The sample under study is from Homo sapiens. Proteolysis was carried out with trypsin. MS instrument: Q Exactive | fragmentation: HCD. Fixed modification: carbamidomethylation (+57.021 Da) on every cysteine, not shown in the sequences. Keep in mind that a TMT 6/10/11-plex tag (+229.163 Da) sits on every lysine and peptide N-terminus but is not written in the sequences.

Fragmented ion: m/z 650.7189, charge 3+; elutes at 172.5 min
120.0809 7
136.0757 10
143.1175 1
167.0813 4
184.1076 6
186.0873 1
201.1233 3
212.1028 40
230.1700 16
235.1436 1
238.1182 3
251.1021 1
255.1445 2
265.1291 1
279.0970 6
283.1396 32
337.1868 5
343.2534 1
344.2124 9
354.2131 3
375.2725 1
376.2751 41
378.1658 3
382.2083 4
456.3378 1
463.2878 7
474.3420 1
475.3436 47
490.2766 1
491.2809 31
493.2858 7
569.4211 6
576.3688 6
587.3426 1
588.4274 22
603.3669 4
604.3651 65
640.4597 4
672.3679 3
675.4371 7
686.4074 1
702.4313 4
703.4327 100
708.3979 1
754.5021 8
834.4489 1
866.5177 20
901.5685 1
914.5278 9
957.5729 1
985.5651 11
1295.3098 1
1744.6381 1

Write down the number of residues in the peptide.
It has 13 residues.

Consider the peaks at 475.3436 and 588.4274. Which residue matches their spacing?
Measured gap 113.0838 versus residue mass 113.0841: a match to leucine or isoleucine (L/I).

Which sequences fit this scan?
NFLVPNAVYDIVK, 0.99

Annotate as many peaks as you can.
- 120.0809: immonium F
- 136.0757: immonium Y
- 184.1076: int(PN-CO)
- 186.0873: int(NA)
- 212.1028: int(PN)
- 230.1700: cleaved tag
- 251.1021: int(YD-CO)
- 279.0970: int(YD)
- 283.1396: int(PNA)
- 344.2124: b1
- 376.2751: y1
- 378.1658: int(VYD)
- 382.2083: int(VPNA)
- 463.2878: a2
- 475.3436: y2
- 491.2809: b2
- 576.3688: a3
- 587.3426: b3-NH3
- 588.4274: y3
- 604.3651: b3
- 675.4371: a4
- 686.4074: b4-NH3
- 703.4327: b4
- 866.5177: y5
- 914.5278: b6
- 957.5729: a7
- 985.5651: b7